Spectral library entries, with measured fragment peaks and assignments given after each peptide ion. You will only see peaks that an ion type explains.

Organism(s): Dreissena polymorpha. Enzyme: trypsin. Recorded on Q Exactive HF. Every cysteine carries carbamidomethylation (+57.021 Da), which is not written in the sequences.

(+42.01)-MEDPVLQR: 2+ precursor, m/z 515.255
- 72.08  3142 V immonium
- 84.04  1620 E-H2O immonium
- 86.10  9999 L/I immonium
- 102.06  3393 E immonium
- 104.05  3737 M immonium
- 112.09  433 R-NH3 immonium
- 146.06  3994 a1
- 158.09  256 y1-NH3
- 169.13  1742 internal-PV-CO
- 174.06  3061 b1
- 175.12  2925 y1
- 185.09  313 internal-DP-CO
- 197.13  1221 internal-PV
- 213.09  318 internal-DP
- 217.08  341 internal-ED-CO
- 227.07  1268 internal-ED-H2O
- 242.15  406 internal-LQ
- 245.08  1421 internal-ED
- 286.15  446 y2-NH3
- 303.10  388 b2
- 303.18  815 y2
- 306.69  2539 y5 2+
- 416.26  2329 y3
- 595.35  341 y5-NH3
- 612.38  9340 y5
- 727.41  1058 y6
- 856.45  903 y7
P(correct): 0.99

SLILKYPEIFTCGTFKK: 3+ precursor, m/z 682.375
- 147.11  2202 y1
- 173.13  9999 a2
- 183.11  1036 b2-H2O
- 201.12  8051 b2
- 275.21  739 y2
- 314.21  2292 b3
- 580.34  1875 y5
- 718.45  855 b6
- 740.37  2983 y6
- 841.42  3925 y7
- 866.47  757 y14 2+
- 944.53  1093 b8
- 988.50  3623 y8
- 1327.68  3654 y11
P(correct): 0.99

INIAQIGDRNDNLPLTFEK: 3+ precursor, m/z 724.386
- 183.15  1468 internal-LP-CO
- 200.10  776 internal-AQ
- 200.14  2201 a2
- 211.11  2077 b2-NH3
- 211.14  1265 internal-LP
- 221.13  2614 internal-TF-CO
- 228.13  9999 b2
- 249.12  1022 internal-TF
- 258.15  1732 y2-H2O
- 276.16  980 y2
- 294.18  1793 internal-PLT-H2O
- 299.17  497 internal-NIA
- 312.19  999 internal-PLT
- 313.19  462 internal-IAQ
- 341.22  1424 b3
- 423.22  2376 y3
- 524.27  2380 y4
- 588.31  1178 internal-PLTFE
- 734.41  2727 y6
- 759.88  417 y13 2+
- 816.42  507 y14 2+
- 880.44  938 y15 2+
- 915.98  1589 y16 2+
- 972.51  446 y17 2+
- 1029.52  462 y18 2+
- 1210.61  952 b11
- 1307.65  467 b12-NH3
P(correct): 0.99

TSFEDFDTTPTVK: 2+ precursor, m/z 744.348
- 120.08  9999 F immonium
- 129.10  5400 y1-H2O
- 130.09  635 y1-NH3
- 147.11  1092 y1
- 161.09  1294 a2
- 171.08  909 b2-H2O
- 181.10  417 internal-TP-H2O
- 189.09  1276 b2
- 199.11  509 internal-TP
- 201.12  350 internal-TV
- 207.11  1132 internal-SF-CO
- 228.17  718 y2-H2O
- 235.11  808 internal-SF
- 245.08  186 internal-ED
- 246.18  622 y2
- 249.12  1813 internal-FE-CO
- 263.10  568 internal-DF
- 277.12  1431 internal-FE
- 280.17  566 internal-PTV-H2O
- 298.18  386 internal-PTV
- 318.14  1578 b3-H2O
- 336.16  194 b3
- 346.14  376 internal-SFE-H2O
- 364.15  194 internal-SFE
- 392.14  1077 internal-FED
- 426.27  671 y4-H2O
- 444.28  5019 y4
- 545.33  711 y5
- 646.38  1245 y6
- 761.40  1603 y7
- 908.48  1398 y8
- 1023.50  2293 y9
- 1134.54  412 y10-H2O
- 1152.55  1328 y10
- 1299.60  398 y11
P(correct): 0.99

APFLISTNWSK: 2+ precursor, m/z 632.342
- 120.08  9999 F immonium
- 129.10  6106 y1-H2O
- 130.09  1503 y1-NH3
- 141.10  7232 a2
- 147.11  2058 y1
- 159.09  5027 W immonium
- 169.10  7823 b2
- 201.12  1618 internal-IS
- 216.10  506 internal-TN
- 217.13  4835 internal-PF-CO
- 233.17  1621 internal-FL-CO
- 234.14  1270 y2
- 245.13  5391 internal-PF
- 261.16  1452 internal-FL
- 298.16  532 b3-H2O
- 303.13  490 internal-STN
- 316.16  4614 b3
- 358.21  3064 internal-PFL
- 401.25  1607 a4
- 402.21  388 y3-H2O
- 420.22  1960 y3
- 429.25  2106 b4
- 489.21  1010 internal-STNW
- 517.24  415 y4-NH3
- 534.27  1347 y4
- 635.31  1632 y5
- 704.33  526 y6-H2O
- 722.35  6234 y6
- 817.42  403 y7-H2O
- 835.43  5447 y7
- 948.51  3566 y8
- 1095.59  2279 y9
P(correct): 0.99